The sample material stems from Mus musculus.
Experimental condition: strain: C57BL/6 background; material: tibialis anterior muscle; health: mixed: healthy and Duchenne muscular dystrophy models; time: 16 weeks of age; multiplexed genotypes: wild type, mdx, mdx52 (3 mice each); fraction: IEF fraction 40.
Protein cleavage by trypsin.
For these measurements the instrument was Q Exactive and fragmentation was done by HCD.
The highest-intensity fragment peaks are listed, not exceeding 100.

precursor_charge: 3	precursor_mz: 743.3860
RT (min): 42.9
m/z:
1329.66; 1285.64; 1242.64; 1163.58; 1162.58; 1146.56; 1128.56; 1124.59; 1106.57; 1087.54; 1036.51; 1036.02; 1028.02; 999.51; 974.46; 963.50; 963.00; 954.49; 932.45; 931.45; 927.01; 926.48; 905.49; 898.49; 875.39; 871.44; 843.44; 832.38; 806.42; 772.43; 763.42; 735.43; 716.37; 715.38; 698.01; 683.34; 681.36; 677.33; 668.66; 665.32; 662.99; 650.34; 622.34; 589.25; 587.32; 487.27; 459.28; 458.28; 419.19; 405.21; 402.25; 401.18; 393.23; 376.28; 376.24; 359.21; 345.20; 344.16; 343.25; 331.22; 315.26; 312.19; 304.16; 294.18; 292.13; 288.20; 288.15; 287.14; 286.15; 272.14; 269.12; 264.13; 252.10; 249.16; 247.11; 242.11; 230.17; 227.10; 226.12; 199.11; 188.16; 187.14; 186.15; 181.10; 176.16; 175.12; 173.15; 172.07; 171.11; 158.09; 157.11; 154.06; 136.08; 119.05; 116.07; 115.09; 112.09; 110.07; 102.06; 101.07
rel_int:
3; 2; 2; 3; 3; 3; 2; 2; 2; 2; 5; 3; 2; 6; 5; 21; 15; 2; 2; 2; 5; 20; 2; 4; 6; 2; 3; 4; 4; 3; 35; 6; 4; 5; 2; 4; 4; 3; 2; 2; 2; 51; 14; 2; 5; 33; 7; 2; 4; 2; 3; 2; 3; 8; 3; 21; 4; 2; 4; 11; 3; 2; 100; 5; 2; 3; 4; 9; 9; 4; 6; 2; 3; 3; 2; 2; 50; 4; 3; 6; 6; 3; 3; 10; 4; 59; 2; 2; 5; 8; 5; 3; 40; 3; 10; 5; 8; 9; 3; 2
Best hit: (tmt)-EQYIYPTIVSTERDER, probability 99%
Calculated mass: 2227.1324 Da | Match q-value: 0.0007 | Protein match: Pseudouridylate synthase 1 homolog (Pus1, Q9WU56)
Peaks accounted for: y1 (175.12), y2 (304.16), y3 (419.19), y4^2 (288.15), y14^2 (871.44), b1 (359.21), b2 (487.27), b3 (650.34), b4 (763.42), b5 (926.48), b7 (1124.59), b13^2 (905.49), b14^2 (963.00), y1-H2O (157.11), y1-NH3 (158.09), y2-H2O (286.15), y2-NH3 (287.14), y3-H2O (401.18), y5-NH3^2 (344.16), y7-NH3 (875.39), y8-NH3 (974.46), y9-NH3 (1087.54), y11-NH3 (1285.64), b7-H2O (1106.57), b14-NH3^2 (954.49), a1 (331.22), a2 (459.28), a3 (622.34), a4 (735.43), a5 (898.49), internal-PT-CO (171.11), internal-PT-H2O (181.10), internal-PT (199.11), internal-QY-CO (264.13), internal-RD (272.14), internal-QY (292.13), internal-PTI-H2O (294.18), internal-PTI (312.19), internal-QYI (405.21), Imm-Q (101.07), Imm-E (102.06), Imm-R-NH3 (112.09), Imm-Y (136.08), intact tag (230.17), b14^2 13C (963.50)